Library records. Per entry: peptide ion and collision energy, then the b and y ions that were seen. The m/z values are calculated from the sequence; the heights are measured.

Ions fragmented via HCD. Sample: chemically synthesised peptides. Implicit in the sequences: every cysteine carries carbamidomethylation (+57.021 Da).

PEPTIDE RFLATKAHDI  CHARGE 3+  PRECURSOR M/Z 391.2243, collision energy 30
132.102 26.0 "y1"
247.129 25.0 "y2"
304.177 68.0 "b2"
342.687 11.0 "y6^2"
384.188 31.0 "y3"
417.261 88.0 "b3"
455.225 28.0 "y4"
463.272 100.0 "b8^2"
488.298 61.0 "b4"
520.785 54.0 "b9^2"
583.320 26.0 "y5"
589.346 25.0 "b5"
684.367 24.0 "y6"
717.441 11.0 "b6"
788.478 17.0 "b7"

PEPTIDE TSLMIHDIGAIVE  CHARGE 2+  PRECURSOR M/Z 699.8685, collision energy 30
148.060 38.0 "y1"
247.129 77.0 "y2"
360.213 3.0 "y3"
433.212 3.0 "b4"
484.747 11.0 "b9^2"
488.271 2.0 "y5"
520.266 18.0 "b10^2"
546.296 3.0 "b5"
576.808 2.0 "b11^2"
683.354 6.0 "b6"
798.381 12.0 "b7"
853.441 1.0 "y8"
911.466 23.0 "b8"
968.487 19.0 "b9"
1039.524 100.0 "b10"
1152.608 55.0 "b11"
1251.677 3.0 "b12"

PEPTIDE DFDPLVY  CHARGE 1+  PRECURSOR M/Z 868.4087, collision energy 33
182.081 4.0 "y1"
263.103 15.0 "b2"
281.150 22.0 "y2"
378.130 56.0 "b3"
475.182 100.0 "b4"
491.286 26.0 "y4"
588.266 33.0 "b5"
687.335 29.0 "b6"

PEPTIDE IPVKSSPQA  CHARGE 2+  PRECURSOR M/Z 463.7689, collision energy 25
211.144 5.0 "b2"
315.166 3.0 "y3"
355.216 2.0 "b7^2"
407.227 100.0 "y8^2"
419.245 13.0 "b8^2"
612.372 1.0 "b6"
617.325 3.0 "y6"
716.394 8.0 "y7"
813.446 15.0 "y8"

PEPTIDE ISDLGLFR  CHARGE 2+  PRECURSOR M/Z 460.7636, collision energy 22
175.119 3.0 "y1"
201.123 58.0 "b2"
316.150 38.0 "b3"
322.187 8.0 "y2"
360.706 1.0 "y6^2"
404.222 3.0 "y7^2"
429.234 10.0 "b4"
435.271 8.0 "y3"
486.256 4.0 "b5"
492.293 75.0 "y4"
599.340 2.0 "b6"
605.377 28.0 "y5"
720.404 94.0 "y6"
807.436 100.0 "y7"

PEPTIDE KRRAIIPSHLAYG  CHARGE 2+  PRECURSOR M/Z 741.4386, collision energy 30
239.103 7.0 "y2"
285.203 3.0 "b2"
441.304 8.0 "b3"
530.330 70.0 "b9^2"
560.283 7.0 "y5"
586.872 75.0 "b10^2"
622.391 100.0 "b11^2"
625.426 6.0 "b5"
677.391 11.0 "y12^2"
703.923 53.0 "b12^2"
738.510 20.0 "b6"
744.367 21.0 "y7"
857.452 3.0 "y8"
1041.573 3.0 "y10"
1059.653 2.0 "b9"
1197.674 6.0 "y11"

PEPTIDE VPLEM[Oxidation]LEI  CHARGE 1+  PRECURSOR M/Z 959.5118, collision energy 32
197.128 50.0 "b2"
310.213 20.0 "b3"
374.229 9.0 "y3"
439.255 92.0 "b4"
521.264 15.0 "y4"
586.291 100.0 "b5"
650.307 4.0 "y5"
699.375 64.0 "b6"
828.417 71.0 "b7"
860.443 57.0 "y7"

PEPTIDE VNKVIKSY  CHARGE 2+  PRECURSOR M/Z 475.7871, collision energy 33
182.081 100.0 "y1"
214.119 42.0 "b2"
269.113 76.1 "y2"
342.214 43.2 "b3"
369.231 30.7 "y6^2"
385.250 9.1 "b7^2"
397.208 88.6 "y3"
426.253 77.3 "y7^2"
441.282 46.6 "b4"
510.292 69.3 "y4"
554.366 22.7 "b5"
609.361 59.1 "y5"
737.456 67.0 "y6"
769.493 8.0 "b7"
851.499 31.8 "y7"

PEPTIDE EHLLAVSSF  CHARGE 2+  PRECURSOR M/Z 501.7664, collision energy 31
166.086 100.0 "y1"
253.118 53.0 "y2"
267.109 50.0 "b2"
380.193 58.0 "b3"
493.277 34.0 "b4"
564.314 75.0 "b5"
663.382 45.0 "b6"
750.414 6.0 "b7"

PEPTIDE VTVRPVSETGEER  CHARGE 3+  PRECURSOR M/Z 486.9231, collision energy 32
175.119 11.0 "y1"
201.123 14.0 "b2"
228.650 1.0 "b4^2"
277.176 3.0 "b5^2"
296.140 1.0 "y5^2"
304.162 19.0 "y2"
433.204 5.0 "y3"
456.293 4.0 "b4"
490.226 26.0 "y4"
580.289 8.0 "y10^2"
591.273 26.0 "y5"
629.823 71.0 "y11^2"
652.414 5.0 "b6"
680.347 100.0 "y12^2"
720.316 6.0 "y6"
739.446 7.0 "b7"
807.348 6.0 "y7"
868.489 12.0 "b8"
1003.469 12.0 "y9"

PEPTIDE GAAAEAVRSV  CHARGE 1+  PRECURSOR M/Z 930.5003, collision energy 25
271.140 6.4 "b4"
361.219 10.3 "y3"
400.183 14.1 "b5"
471.220 35.9 "b6"
531.325 100.0 "y5"
570.288 42.3 "b7"
726.389 92.3 "b8"
802.442 7.7 "y8"
813.421 37.2 "b9"

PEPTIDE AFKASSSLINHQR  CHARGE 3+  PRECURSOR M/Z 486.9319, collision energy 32
175.119 35.0 "y1"
219.113 24.0 "b2"
220.622 7.0 "y3^2"
277.643 6.0 "y4^2"
303.178 21.0 "y2"
334.185 7.0 "y5^2"
390.727 8.0 "y6^2"
418.245 13.0 "b4"
434.243 18.0 "y7^2"
440.236 34.0 "y3"
477.759 28.0 "y8^2"
521.275 35.0 "y9^2"
554.279 100.0 "y4"
556.794 63.0 "y10^2"
620.841 80.0 "y11^2"
667.363 55.0 "y5"
679.341 8.0 "b7"
780.448 15.0 "y6"
792.425 13.0 "b8"
867.480 17.0 "y7"
954.512 6.0 "y8"
1041.544 14.0 "y9"
1112.581 5.0 "y10"

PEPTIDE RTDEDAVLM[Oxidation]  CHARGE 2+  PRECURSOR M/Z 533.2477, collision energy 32
166.053 100.0 "y1"
279.137 54.0 "y2"
373.183 6.0 "b3"
502.226 2.0 "b4"
617.253 30.0 "b5"
688.290 53.0 "b6"
787.358 88.0 "b7"
900.442 40.0 "b8"